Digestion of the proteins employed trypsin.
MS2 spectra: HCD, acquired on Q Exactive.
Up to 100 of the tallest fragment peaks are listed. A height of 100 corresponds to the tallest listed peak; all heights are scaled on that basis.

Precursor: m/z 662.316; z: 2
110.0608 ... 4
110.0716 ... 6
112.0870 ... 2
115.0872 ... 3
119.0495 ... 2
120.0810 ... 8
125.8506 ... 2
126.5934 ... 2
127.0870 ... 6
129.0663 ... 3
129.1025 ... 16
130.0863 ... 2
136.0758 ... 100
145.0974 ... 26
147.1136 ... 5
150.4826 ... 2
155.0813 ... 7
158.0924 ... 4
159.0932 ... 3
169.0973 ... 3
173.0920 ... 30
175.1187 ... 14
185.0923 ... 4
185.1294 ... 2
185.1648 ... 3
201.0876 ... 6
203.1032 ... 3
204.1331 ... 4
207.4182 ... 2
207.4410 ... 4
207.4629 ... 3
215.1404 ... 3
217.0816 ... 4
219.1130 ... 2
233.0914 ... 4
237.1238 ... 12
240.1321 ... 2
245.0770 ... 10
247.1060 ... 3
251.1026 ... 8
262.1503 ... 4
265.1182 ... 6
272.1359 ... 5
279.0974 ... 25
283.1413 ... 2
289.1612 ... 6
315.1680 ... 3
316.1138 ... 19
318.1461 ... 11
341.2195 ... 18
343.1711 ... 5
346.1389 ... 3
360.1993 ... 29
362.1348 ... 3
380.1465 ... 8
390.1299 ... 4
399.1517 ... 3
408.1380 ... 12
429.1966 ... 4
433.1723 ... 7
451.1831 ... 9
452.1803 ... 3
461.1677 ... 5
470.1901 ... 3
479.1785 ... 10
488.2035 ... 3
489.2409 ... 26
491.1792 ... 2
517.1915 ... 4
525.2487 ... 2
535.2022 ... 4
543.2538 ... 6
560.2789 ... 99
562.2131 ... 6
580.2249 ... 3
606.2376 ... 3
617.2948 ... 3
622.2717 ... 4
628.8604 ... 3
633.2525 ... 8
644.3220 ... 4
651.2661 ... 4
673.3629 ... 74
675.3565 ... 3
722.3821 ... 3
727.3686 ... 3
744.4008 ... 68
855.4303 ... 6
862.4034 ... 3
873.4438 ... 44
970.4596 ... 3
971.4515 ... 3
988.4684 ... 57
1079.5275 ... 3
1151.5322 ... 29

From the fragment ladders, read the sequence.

Neutral mass 1322.617 Da (precursor m/z 662.316, 2+).

y ladder, read from the C-terminal end, beginning with water plus a proton (19.018):
y1 175.1187: +156.1009 = R
y2 289.1612: +114.0425 = N
y3 360.1993: +71.0381 = A
y4 489.2409: +129.0416 = E
y5 560.2789: +71.0380 = A
y6 673.3629: +113.0840 = L/I
y7 744.4008: +71.0379 = A
y8 873.4438: +129.0430 = E
y9 988.4684: +115.0246 = D
y10 1151.5322: +163.0638 = Y
Last y ion to whole peptide (MH+): 172.09 = perhaps A + T (order unknown)

Series: b; read from: N-terminus; start: a proton (1.007):
b2 173.0920: +172.0847 = perhaps A + T (order unknown)
b4 451.1831: +278.0911 = perhaps D + Y, or F + M, or M + M(+15.99) (order unknown)
b5 580.2249: +129.0418 = E
b6 651.2661: +71.0412 = A

From these steps alone: <172.0847>YDEALAEANR. I and L are not distinguished.

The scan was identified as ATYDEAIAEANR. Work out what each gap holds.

172.0847: AT, 172.085 by calculation
The peptide's calculated mass is 1322.610 Da.

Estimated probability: 99%
Identified fragments:
112.0870	immonium R-NH3
136.0758	immonium Y
145.0974	a(2)
155.0813	b(2)-H2O
158.0924	y(1)-NH3
173.0920	b(2)
175.1187	y(1)
185.1294	int. AI
201.0876	int. EA
217.0816	int. DE-CO
237.1238	int. TY-CO
245.0770	int. DE
247.1060	int. TY-H2O
251.1026	int. YD-CO
265.1182	int. TY
272.1359	y(2)-NH3
279.0974	int. YD
289.1612	y(2)
316.1138	int. DEA
318.1461	b(3)-H2O
343.1711	y(3)-NH3
360.1993	y(3)
362.1348	int. TYD-H2O
380.1465	int. TYD
390.1299	int. YDE-H2O
408.1380	int. YDE
429.1966	int. DEAI
433.1723	b(4)-H2O
451.1831	b(4)
479.1785	int. YDEA
489.2409	y(4)
543.2538	y(5)-NH3
560.2789	y(5)
562.2131	b(5)-H2O
580.2249	b(5)
633.2525	b(6)-H2O
651.2661	b(6)
673.3629	y(6)
727.3686	y(7)-NH3
744.4008	y(7)
855.4303	y(8)-H2O
873.4438	y(8)
970.4596	y(9)-H2O
971.4515	y(9)-NH3
988.4684	y(9)
1151.5322	y(10)